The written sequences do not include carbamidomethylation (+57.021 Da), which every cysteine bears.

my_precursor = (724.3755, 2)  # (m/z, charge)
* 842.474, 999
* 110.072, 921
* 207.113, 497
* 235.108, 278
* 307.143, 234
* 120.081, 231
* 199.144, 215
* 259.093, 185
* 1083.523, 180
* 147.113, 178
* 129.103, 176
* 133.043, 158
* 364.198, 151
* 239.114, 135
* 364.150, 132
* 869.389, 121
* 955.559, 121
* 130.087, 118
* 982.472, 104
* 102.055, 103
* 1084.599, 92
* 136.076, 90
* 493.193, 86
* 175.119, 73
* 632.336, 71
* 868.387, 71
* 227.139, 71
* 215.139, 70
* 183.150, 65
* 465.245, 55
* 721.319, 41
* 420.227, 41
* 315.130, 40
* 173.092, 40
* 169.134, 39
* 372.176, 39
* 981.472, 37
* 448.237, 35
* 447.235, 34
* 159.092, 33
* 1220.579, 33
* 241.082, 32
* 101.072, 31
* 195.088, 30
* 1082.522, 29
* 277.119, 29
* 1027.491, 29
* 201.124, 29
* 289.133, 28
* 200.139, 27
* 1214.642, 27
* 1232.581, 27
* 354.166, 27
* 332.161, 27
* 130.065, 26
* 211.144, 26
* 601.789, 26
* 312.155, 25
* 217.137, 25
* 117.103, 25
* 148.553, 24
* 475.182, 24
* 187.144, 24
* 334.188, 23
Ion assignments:
m/z 175.119: y1 +R
m/z 632.336: y5
m/z 842.474: y7 +PL
m/z 955.559: y8 +L
m/z 1084.599: y9 +E
m/z 235.108: b2 +SF
m/z 364.150: b3 +E
m/z 493.193: b4 +E
m/z 475.182: b4-18
m/z 207.113: a2
m/z 354.166: EEL-18 internal
m/z 372.176: EEL internal
m/z 101.072: Imm-Q
m/z 102.055: Imm-E
m/z 120.081: Imm-F
Putative IDs: {"SFEELPLSEQLR": "very strong, 99%"}
Mods: none
Formula: C64H102N16O22
Error: +0.7 ppm
Intensity explained: 40%
Bond coverage: 6 of 11
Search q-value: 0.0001
Order taken from the database: S1-F2, P6-L7, S8-L11

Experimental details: Protease: trypsin. MS instrument: Q Exactive.